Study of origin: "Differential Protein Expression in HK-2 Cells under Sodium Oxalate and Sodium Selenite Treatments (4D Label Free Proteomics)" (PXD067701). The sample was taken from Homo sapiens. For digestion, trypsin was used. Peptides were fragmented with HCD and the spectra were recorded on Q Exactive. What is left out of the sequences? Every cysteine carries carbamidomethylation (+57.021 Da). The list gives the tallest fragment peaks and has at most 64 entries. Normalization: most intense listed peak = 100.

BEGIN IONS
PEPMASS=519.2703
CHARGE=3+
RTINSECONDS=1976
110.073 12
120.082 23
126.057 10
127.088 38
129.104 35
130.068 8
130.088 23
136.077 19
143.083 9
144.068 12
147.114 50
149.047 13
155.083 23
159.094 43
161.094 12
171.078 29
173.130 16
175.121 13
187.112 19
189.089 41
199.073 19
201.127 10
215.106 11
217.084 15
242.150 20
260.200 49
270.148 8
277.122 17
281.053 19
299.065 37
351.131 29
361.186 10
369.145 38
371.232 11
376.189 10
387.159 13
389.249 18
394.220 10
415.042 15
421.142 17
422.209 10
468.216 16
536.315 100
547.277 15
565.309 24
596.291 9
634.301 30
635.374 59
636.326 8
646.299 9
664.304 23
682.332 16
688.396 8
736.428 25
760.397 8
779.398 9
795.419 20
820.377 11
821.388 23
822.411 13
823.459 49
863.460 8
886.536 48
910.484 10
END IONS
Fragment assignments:
147.114,y1 +K
161.094,y3++ +SS
565.309,y5 +PF
779.398,y7 +VD
664.304,b5
129.104,y1-H2O
130.088,y1-NH3
547.277,y5-H2O
646.299,b5-H2O
120.082,Imm-F
136.077,Imm-Y
Interpretation: YRDQTIVDPFSSK, probability 60%
Observed mass: 1554.789 Da